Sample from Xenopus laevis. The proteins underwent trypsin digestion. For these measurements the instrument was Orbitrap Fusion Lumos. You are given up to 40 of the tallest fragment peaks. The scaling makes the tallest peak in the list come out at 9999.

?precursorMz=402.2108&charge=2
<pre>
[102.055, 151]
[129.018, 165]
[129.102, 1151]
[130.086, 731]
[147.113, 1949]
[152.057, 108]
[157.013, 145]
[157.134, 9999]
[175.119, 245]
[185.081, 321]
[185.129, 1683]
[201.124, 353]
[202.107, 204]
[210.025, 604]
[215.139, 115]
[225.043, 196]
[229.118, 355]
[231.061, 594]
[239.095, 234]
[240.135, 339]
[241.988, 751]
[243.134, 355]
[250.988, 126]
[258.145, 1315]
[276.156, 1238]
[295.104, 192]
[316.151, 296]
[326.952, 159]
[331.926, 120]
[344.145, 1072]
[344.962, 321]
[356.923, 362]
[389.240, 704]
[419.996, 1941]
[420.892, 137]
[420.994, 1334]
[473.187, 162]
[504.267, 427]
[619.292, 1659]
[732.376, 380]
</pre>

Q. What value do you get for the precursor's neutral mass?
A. 802.407 Da. Working: subtract the proton mass 1.00728 from the m/z, then multiply by 2.

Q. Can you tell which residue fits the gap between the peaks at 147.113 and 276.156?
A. The gap comes to 129.043. The residue that fits is glutamate (E), residue mass 129.043.

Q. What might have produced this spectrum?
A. ALDDLEK
Certainty: very high, 99%

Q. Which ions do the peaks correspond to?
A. 157.134 a2 | 147.113 y1 | 185.129 b2 | 619.292 y5 | 258.145 y2-H2O | 276.156 y2 | 129.102 y1-H2O | 344.145 int LDD | 130.086 y1-NH3 | 389.240 y3 | 231.061 int DD | 504.267 y4 | 732.376 y6 | 243.134 int LE | 229.118 int LD | 201.124 int LD-CO | 473.187 int DDLE | 102.055 imm. E | 215.139 int LE-CO

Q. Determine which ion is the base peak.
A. Peak at m/z 157.134, assigned a2: the first 2 residues (AL), charge 1+, minus CO.

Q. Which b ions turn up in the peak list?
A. b2.

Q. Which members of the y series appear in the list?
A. y1, y2, y3, y4, y5 and y6.

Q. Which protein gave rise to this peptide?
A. Plectin isoform X1 (plec.S, A0A8J1L4U2), residues 2372 to 2378; it is shared, with other genes numbering 1.